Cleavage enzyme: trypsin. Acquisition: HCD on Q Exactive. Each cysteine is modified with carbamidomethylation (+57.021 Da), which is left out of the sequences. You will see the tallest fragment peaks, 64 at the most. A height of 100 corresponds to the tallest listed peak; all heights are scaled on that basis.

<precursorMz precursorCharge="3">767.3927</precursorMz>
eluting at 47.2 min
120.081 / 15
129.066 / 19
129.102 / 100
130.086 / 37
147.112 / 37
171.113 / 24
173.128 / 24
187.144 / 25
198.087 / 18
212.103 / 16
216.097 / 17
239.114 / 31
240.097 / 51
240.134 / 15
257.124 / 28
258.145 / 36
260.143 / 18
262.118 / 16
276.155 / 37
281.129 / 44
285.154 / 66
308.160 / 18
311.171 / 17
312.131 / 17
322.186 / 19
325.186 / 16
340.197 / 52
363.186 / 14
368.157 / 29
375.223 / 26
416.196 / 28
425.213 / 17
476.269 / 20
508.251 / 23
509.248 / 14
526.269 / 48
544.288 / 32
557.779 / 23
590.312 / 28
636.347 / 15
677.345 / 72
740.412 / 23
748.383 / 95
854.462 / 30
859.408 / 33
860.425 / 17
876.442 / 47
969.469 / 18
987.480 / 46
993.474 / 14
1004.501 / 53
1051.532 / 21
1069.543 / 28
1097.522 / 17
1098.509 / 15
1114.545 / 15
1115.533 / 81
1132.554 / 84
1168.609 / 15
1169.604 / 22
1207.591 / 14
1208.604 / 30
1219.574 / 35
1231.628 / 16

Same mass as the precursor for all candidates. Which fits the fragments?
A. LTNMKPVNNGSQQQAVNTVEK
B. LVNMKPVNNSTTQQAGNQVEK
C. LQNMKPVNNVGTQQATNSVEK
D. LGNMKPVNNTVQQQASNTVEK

D = LGNMKPVNNTVQQQASNTVEK.

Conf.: 99%
Assigned peaks: 147.112 is y1+ | 276.155 is y2+ | 375.223 is y3+ | 476.269 is y4+ | 590.312 is y5+ | 677.345 is y6+ | 748.383 is y7+ | 876.442 is y8+ | 1004.501 is y9+ | 1132.554 is y10+ | 1231.628 is y11+ | 171.113 is b2+ | 285.154 is b3+ | 416.196 is b4+ | 544.288 is b5+ | 740.412 is b7+ | 854.462 is b8+ | 1069.543 is b10+ | 1168.609 is b11+ | 129.102 is y1-H2O+ | 130.086 is y1-NH3+ | 258.145 is y2-H2O+ | 859.408 is y8-NH3+ | 987.480 is y9-NH3+ | 1114.545 is y10-H2O+ | 1115.533 is y10-NH3+ | 557.779 is y10-H2O++ | 1051.532 is b10-H2O+ | 526.269 is b10-H2O++ | 198.087 is internal-NT-H2O | 216.097 is internal-NT | 257.124 is internal-QQ | 260.143 is internal-MK | 311.171 is internal-PVN | 425.213 is internal-PVNN